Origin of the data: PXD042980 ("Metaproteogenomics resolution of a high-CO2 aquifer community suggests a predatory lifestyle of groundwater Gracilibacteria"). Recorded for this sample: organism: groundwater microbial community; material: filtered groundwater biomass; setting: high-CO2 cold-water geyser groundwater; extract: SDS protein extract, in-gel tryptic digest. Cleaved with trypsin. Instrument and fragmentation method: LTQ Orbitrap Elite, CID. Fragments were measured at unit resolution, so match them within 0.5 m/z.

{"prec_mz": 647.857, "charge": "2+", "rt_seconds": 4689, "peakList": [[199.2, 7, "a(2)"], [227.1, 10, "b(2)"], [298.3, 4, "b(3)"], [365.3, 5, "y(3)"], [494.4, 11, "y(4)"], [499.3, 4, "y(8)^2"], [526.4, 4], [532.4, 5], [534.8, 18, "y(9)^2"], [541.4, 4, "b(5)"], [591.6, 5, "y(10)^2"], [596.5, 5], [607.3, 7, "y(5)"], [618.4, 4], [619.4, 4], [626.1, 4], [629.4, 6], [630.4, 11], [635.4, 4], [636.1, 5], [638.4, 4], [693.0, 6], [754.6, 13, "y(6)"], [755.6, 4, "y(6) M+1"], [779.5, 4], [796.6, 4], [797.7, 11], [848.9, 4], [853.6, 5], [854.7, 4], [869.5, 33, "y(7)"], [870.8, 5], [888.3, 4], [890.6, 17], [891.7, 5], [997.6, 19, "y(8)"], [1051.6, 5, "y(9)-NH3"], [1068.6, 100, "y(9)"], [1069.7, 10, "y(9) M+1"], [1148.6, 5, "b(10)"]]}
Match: LIAQDFIEAFK (prob. 99%)
PTMs: none; Matched intensity: 68%; Observed mass: 1293.699 Da; Order not fixed by the main ion series: A9-F10